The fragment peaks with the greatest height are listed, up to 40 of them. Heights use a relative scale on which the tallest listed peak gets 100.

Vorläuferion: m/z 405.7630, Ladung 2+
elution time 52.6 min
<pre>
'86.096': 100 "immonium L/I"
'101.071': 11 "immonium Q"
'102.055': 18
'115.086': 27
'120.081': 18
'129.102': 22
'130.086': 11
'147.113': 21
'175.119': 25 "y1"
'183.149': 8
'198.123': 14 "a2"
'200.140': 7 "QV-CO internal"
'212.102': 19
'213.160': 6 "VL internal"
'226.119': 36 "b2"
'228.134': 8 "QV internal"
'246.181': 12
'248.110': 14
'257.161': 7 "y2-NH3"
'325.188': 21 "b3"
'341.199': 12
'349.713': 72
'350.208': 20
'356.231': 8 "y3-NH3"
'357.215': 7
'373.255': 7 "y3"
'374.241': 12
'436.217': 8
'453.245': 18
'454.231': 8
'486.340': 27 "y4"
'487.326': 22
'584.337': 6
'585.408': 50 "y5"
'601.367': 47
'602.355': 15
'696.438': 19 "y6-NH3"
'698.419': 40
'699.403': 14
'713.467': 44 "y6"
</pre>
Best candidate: PQVLVVR (confidence 99%)
Mods: none; Molecular formula: C37H67N11O9; Theoretical neutral mass: 809.5123 Da; Explained intensity: 45%; Species: Cupriavidus metallidurans; Precursor neutral mass: 809.511 Da; Cleavage: one end was not made by the enzyme; Residues the ladder does not order: none

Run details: Taxon: Cupriavidus metallidurans CH34. Conditions of this sample: medium: Tris-buffered mineral salt medium with sodium gluconate. The digesting enzyme was trypsin. Acquisition: HCD on Orbitrap Exploris 480.